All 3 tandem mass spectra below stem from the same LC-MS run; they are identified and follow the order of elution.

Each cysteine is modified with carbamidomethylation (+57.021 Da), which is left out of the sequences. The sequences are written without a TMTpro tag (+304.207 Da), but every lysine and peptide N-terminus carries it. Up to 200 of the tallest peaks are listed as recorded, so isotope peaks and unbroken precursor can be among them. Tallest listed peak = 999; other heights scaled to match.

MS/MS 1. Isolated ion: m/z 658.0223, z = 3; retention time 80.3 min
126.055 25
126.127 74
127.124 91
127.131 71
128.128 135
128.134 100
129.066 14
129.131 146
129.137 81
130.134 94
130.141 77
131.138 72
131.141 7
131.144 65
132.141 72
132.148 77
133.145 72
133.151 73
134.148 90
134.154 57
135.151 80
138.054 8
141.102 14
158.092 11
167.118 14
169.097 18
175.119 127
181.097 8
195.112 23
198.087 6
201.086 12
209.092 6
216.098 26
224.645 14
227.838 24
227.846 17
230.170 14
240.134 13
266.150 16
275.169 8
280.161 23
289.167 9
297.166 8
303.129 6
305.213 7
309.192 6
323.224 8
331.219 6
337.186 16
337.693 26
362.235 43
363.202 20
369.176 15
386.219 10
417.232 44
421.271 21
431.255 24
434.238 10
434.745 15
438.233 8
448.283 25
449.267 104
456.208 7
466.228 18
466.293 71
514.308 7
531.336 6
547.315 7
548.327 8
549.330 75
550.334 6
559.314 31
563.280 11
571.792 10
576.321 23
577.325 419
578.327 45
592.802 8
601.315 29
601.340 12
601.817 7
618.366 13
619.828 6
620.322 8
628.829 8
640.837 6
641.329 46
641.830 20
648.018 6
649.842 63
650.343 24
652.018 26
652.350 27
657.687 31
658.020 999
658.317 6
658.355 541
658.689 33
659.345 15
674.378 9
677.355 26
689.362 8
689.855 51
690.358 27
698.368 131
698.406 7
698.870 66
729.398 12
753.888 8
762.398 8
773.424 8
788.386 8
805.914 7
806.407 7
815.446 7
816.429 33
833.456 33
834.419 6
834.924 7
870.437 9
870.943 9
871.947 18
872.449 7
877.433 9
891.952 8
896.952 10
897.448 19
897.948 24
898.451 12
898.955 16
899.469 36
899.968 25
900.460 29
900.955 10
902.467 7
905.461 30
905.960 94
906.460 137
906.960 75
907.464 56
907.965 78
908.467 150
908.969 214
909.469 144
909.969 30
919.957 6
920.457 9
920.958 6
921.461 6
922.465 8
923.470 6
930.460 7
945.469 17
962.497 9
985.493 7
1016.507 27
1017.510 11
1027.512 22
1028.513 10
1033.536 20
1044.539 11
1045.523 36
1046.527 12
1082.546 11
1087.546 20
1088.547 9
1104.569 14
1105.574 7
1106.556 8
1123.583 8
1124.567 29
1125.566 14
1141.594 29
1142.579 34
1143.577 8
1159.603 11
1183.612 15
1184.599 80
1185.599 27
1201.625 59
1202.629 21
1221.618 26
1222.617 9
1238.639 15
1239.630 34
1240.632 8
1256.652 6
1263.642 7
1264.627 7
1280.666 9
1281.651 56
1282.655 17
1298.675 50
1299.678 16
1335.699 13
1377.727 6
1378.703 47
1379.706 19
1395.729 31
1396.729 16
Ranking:
#1 GSQPPPAAESQSSLRR - 99%
Share of listed intensity explained: 72% | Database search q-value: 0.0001 | From protein: Band 4.1-like protein 2 (EPB41L2, O43491) | Location: 46-61 | Taxon: Homo sapiens | Observed mass: 1971.045 Da | Residues whose order the peaks leave open: S10-Q11, S13-L14
Ion assignments:
126.127 reporter ion
127.124 reporter ion
127.131 reporter ion
128.128 reporter ion
128.134 reporter ion
129.131 reporter ion
129.137 reporter ion
130.134 reporter ion
130.141 reporter ion
131.138 reporter ion
131.141 reporter ion
131.144 reporter ion
132.141 reporter ion
132.148 reporter ion
133.145 reporter ion
133.151 reporter ion
134.148 reporter ion
134.154 reporter ion
135.151 reporter ion
141.102 internal PA-CO
158.092 y1-NH3
167.118 internal PP-CO
169.097 internal PA
175.119 y1
195.112 internal PP
198.087 internal SQ-H2O
201.086 internal AE
216.098 internal SQ
240.134 internal PAA
266.150 internal PPA
303.129 internal SQS
305.213 whole tag
331.219 y2
337.186 internal PPAA
362.235 b1
363.202 internal PPPA
369.176 internal PAAE
417.232 y7^2
421.271 a2
431.255 b2-H2O
434.238 internal PPPAA
449.267 b2
456.208 internal PAAES
466.228 internal PPAAE
514.308 y4-NH3
531.336 y4
549.330 a3
550.334 a3 M+1
559.314 b3-H2O
563.280 internal PPPAAE
577.325 b3
578.327 b3 M+1
592.802 y11-NH3^2
601.315 y11^2
601.340 y5-NH3
601.817 y11^2 M+1
618.366 y5
640.837 y12-H2O^2
641.329 y12-NH3^2
641.830 y12-NH3^2 M+1
649.842 y12^2
650.343 y12^2 M+1
652.018 prec-H2O^3
652.350 prec-H2O^3 M+1
658.020 prec^3
658.355 prec^3 M+1
658.689 prec^3 M+2
674.378 b4
689.362 y13-H2O^2
689.855 y13-NH3^2
690.358 y13-NH3^2 M+1
698.368 y13^2
698.870 y13^2 M+1
729.398 y6-NH3
753.888 y14-NH3^2
762.398 y14^2
805.914 y15^2
815.446 y7-H2O
816.429 y7-NH3
833.456 y7
899.469 b15^2
899.968 b15^2 M+1
945.469 y8-NH3
962.497 y8
1016.507 y9-NH3
1017.510 y9-NH3 M+1
1033.536 y9
1087.546 y10-NH3
1088.547 y10-NH3 M+1
1104.569 y10
1105.574 y10 M+1
1183.612 y11-H2O
1184.599 y11-NH3
1185.599 y11-NH3 M+1
1201.625 y11
1202.629 y11 M+1
1280.666 y12-H2O
1281.651 y12-NH3
1282.655 y12-NH3 M+1
1298.675 y12
1299.678 y12 M+1
1377.727 y13-H2O
1378.703 y13-NH3
1379.706 y13-NH3 M+1
1395.729 y13
1396.729 y13 M+1

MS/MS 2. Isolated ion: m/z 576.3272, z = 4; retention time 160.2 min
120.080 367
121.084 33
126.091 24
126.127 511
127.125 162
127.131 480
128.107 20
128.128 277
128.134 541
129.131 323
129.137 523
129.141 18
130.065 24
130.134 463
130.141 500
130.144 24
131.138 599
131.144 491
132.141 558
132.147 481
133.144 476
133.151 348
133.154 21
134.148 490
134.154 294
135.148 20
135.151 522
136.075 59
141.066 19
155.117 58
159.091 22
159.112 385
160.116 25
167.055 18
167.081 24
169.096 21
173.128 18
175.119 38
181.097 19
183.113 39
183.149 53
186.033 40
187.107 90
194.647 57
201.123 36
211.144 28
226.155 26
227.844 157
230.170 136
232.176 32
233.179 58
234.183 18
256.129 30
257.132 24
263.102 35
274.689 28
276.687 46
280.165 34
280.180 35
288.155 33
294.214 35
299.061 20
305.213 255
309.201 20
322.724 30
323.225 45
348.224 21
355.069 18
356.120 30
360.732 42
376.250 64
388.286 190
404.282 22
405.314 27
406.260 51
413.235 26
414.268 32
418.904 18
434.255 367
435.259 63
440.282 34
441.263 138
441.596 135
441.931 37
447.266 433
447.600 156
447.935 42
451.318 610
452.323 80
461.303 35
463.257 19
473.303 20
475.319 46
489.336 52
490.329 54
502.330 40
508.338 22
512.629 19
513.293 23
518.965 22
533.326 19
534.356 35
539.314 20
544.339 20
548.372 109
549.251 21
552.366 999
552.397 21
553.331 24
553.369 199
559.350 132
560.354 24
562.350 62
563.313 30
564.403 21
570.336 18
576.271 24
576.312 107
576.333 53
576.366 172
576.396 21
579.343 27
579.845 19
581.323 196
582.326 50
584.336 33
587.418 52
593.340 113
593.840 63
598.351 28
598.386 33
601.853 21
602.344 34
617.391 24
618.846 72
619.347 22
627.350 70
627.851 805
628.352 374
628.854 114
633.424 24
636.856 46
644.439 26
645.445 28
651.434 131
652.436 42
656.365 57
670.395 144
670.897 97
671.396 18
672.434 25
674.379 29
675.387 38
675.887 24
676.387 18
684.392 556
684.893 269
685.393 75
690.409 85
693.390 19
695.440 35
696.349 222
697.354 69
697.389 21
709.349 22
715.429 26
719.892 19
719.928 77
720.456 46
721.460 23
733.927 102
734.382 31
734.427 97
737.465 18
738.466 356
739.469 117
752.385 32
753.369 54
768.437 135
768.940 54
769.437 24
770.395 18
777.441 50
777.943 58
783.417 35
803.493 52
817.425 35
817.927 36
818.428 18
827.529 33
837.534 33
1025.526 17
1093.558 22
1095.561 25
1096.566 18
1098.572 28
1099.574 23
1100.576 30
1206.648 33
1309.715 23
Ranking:
#1 EFDGKS[Phospho]LVSVTK - 99%
Share of listed intensity explained: 74% | Observed mass: 2301.280 Da | Residues whose order the peaks leave open: S6-L7
Ion assignments:
120.080 imm. F
121.084 imm. F M+1
126.127 reporter ion
127.125 reporter ion
127.131 reporter ion
128.128 reporter ion
128.134 reporter ion
129.131 reporter ion
129.137 reporter ion
129.141 reporter ion
130.134 reporter ion
130.141 reporter ion
130.144 reporter ion
131.138 reporter ion
131.144 reporter ion
132.141 reporter ion
132.147 reporter ion
133.144 reporter ion
133.151 reporter ion
133.154 reporter ion
134.148 reporter ion
134.154 reporter ion
135.148 reporter ion
135.151 reporter ion
159.112 internal VS-CO
160.116 internal VS-CO M+1
169.096 internal VS-H2O
173.128 internal VT-CO
183.113 internal VT-H2O
187.107 internal VS
201.123 internal VT
263.102 internal FD
276.687 y2^2
288.155 internal SVT
305.213 whole tag
360.732 y4-H2O^2
406.260 a1
434.255 b1
435.259 b1 M+1
451.318 y1
452.323 y1 M+1
490.329 internal GK
534.356 y2-H2O
552.366 y2
553.331 a2
553.369 y2 M+1
563.313 b2-H2O
581.323 b2
582.326 b2 M+1
584.336 b5-H2O^2
593.340 b5^2
593.840 b5^2 M+1
627.851 b6-H3PO4^2
628.352 b6-H3PO4^2 M+1
628.854 b6-H3PO4^2 M+2
633.424 y3-H2O
651.434 y3
652.436 y3 M+1
684.392 b7-H3PO4^2
684.893 b7-H3PO4^2 M+1
685.393 b7-H3PO4^2 M+2
696.349 b3
697.354 b3 M+1
720.456 y4-H2O
721.460 y4-H2O M+1
733.927 b8-H3PO4^2
734.427 b8-H3PO4^2 M+1
738.466 y4
739.469 y4 M+1
753.369 b4
777.441 b9-H3PO4^2
777.943 b9-H3PO4^2 M+1
817.425 b9-H2O^2
817.927 b9-H2O^2 M+1
818.428 b9-H2O^2 M+2
837.534 y5

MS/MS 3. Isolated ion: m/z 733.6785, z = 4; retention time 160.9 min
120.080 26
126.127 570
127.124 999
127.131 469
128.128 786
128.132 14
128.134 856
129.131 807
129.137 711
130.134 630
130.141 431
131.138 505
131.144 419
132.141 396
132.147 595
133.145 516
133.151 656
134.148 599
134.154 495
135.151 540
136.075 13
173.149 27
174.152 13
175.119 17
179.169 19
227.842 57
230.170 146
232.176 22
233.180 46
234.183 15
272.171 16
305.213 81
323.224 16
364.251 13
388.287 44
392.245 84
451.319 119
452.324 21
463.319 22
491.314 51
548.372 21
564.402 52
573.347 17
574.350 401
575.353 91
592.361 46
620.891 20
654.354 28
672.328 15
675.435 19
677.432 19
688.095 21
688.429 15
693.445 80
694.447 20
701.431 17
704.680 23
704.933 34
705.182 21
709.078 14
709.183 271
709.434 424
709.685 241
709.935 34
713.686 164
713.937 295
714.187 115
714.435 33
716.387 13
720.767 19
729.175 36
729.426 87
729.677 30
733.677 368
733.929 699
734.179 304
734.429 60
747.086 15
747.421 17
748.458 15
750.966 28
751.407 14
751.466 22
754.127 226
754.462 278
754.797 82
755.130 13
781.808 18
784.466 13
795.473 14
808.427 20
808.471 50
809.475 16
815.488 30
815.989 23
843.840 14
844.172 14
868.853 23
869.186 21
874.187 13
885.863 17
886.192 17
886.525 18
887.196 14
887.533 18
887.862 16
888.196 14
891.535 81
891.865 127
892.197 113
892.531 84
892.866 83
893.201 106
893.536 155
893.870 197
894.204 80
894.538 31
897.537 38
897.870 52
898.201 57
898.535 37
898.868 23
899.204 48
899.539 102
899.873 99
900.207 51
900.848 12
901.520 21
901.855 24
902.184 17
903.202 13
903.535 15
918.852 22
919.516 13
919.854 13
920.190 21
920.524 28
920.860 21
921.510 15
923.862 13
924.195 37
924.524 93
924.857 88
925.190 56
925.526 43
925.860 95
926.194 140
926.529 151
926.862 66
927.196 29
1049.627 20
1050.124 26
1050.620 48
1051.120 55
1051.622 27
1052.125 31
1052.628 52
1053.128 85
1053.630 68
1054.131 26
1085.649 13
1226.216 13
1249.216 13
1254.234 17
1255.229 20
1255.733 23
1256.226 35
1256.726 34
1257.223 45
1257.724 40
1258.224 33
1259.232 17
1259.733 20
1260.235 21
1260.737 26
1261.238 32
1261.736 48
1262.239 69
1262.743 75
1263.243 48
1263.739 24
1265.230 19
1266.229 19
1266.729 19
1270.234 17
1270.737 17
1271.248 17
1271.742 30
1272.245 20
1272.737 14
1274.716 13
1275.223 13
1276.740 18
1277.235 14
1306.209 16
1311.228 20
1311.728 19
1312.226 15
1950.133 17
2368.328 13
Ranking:
#1 SVT[Phospho]PTKEFLKDEIK - 85%
#2 SVTPT[Phospho]KEFLKDEIK - 15%
The peaks do not settle the modification site.
Share of listed intensity explained: 73% | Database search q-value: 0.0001 | From protein: Remodeling and spacing factor 1 (RSF1, Q96T23) | Location: 406-419 | Taxon: Homo sapiens | Observed mass: 2930.685 Da | Residues whose order the peaks leave open: P4-T5
Ion assignments for the first candidate:
120.080 imm. F
126.127 reporter ion
127.124 reporter ion
127.131 reporter ion
128.128 reporter ion
128.132 reporter ion
128.134 reporter ion
129.131 reporter ion
129.137 reporter ion
130.134 reporter ion
130.141 reporter ion
131.138 reporter ion
131.144 reporter ion
132.141 reporter ion
132.147 reporter ion
133.145 reporter ion
133.151 reporter ion
134.148 reporter ion
134.154 reporter ion
135.151 reporter ion
305.213 whole tag
364.251 a1
392.245 b1
451.319 y1
452.324 y1 M+1
463.319 a2
491.314 b2
564.402 y2
574.350 b3-H3PO4
575.353 b3-H3PO4 M+1
620.891 y5^2
672.328 b3
675.435 y3-H2O
677.432 y6^2
688.095 y9^3
688.429 y9^3 M+1
693.445 y3
694.447 y3 M+1
709.183 prec-H3PO4^4
709.434 prec-H3PO4^4 M+1
709.685 prec-H3PO4^4 M+2
709.935 prec-H3PO4^4 M+3
716.387 b7^2
729.175 prec-H2O^4
729.426 prec-NH3^4
729.677 prec-NH3^4 M+1
733.677 prec^4
733.929 prec^4 M+1
734.179 prec^4 M+2
734.429 prec^4 M+3
747.086 b11^3
747.421 b11^3 M+1
750.966 y7^2
751.466 y7^2 M+1
754.127 y11^3
754.462 y11^3 M+1
754.797 y11^3 M+2
755.130 y11^3 M+3
808.471 y4
809.475 y4 M+1
815.488 y8^2
815.989 y8^2 M+1

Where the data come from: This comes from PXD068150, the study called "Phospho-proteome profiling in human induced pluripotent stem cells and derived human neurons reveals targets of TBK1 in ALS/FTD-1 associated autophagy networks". Sample species: Homo sapiens. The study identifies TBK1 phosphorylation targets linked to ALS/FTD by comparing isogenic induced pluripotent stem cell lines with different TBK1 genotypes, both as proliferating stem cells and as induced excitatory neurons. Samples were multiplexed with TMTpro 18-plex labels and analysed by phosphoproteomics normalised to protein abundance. Conditions of this sample: method: TMTpro 18-plex, Orbitrap HCD MS2. Digestion of the proteins employed trypsin. The spectra were recorded with HCD fragmentation.